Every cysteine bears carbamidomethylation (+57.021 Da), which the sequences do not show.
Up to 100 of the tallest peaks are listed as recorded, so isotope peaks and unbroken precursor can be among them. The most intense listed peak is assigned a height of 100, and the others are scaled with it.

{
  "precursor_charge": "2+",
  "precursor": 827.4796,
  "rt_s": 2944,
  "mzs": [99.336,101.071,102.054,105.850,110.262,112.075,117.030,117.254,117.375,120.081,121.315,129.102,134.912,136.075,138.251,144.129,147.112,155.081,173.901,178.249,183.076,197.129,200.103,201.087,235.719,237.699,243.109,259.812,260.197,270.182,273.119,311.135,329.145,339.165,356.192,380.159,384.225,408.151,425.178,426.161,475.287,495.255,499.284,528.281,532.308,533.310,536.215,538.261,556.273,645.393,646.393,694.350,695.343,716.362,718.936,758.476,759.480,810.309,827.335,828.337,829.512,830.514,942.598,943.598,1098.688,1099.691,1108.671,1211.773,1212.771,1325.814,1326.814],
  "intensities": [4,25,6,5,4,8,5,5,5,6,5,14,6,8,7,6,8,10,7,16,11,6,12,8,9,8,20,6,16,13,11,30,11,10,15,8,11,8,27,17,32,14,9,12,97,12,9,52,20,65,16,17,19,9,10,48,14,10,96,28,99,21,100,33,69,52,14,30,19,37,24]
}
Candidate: EAQNLK(+27.99)LAIIGSQLK, fairly confident, 90%
PTMs: formylation on K6
Calculated monoisotopic mass: 1652.9461 Da
Explained intensity: 75%
Bonds covered: 12 of 14
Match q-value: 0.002
Stretches of unproven order: E1-A2, S12-Q13
Labelled peaks: Imm-Q 101.071; a(1) 102.054; y(1)-H2O 129.102; y(1) 147.112; b(2)-H2O 183.076; internal-AQ 200.103; b(2) 201.087; internal-QN 243.109; y(2) 260.197; internal-LK(+27.99) 270.182; internal-GSQ 273.119; b(3)-H2O 311.135; b(3) 329.145; internal-QNL 356.192; internal-NLK(+27.99) 384.225; b(4)-H2O 425.178; b(4)-NH3 426.161; y(4) 475.287; a(5) 528.281; y(5) 532.308; y(5) 13C 533.310; b(5)-H2O 538.261; b(5) 556.273; y(6) 645.393; y(6) 13C 646.393; b(6)-H2O 694.350; y(7) 758.476; y(7) 13C 759.480; y(8) 829.512; y(8) 13C 830.514; y(9) 942.598; y(9) 13C 943.598; y(10) 1098.688; y(10) 13C 1099.691; y(11) 1211.773; y(11) 13C 1212.771; y(12) 1325.814; y(12) 13C 1326.814

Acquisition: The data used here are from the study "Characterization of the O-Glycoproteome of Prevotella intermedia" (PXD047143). Origin (species): Prevotella intermedia ATCC 25611 = DSM 20706. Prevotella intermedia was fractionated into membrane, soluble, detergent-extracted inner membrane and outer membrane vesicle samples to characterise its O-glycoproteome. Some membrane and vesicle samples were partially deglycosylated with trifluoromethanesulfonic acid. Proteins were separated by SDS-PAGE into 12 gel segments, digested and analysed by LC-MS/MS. Sample details: strain: ATCC 25611. Protease for the digest: trypsin. The experiment used Orbitrap Fusion Lumos as its mass spectrometer.